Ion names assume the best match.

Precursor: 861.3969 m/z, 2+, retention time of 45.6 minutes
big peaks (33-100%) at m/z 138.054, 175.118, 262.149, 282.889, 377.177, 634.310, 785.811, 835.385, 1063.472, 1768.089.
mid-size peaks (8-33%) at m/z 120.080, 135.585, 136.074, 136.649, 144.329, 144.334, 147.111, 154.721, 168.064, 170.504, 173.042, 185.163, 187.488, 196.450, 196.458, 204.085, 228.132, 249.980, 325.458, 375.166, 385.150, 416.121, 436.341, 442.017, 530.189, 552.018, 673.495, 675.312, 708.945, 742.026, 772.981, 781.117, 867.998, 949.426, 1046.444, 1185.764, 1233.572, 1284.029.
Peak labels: 175.118 y1+; 262.149 y2+; 377.177 y3+; 634.310 y6+; 835.385 y8+; 949.426 y9+; 1063.472 y10+; 1233.572 y12+; 228.132 b2+; 375.166 b3+; 1046.444 y10-NH3+
Top hit: INM[Oxidation]NGINNSNGTVDSR
P(correct): 99%
Backbone bonds with an ion: 10 of 15
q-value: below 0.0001
Protein match: Ubiquitin-conjugating enzyme E2 variant 2 (UBE2V2, A0A671UKY6)
Organism: Sparus aurata
Neutral mass: 1720.779 Da
Order not fixed by the main ion series: I1-N2, G5-I6, S9-N10, G11-V13

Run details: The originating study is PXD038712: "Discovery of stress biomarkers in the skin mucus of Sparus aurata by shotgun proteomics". The sample was taken from Sparus aurata. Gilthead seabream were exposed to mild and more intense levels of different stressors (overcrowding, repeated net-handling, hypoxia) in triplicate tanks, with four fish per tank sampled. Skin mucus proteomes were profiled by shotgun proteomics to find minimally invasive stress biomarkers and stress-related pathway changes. The sample: material: skin mucus; treatment: hypoxia. Digestion: trypsin. The measurements were made on Q Exactive.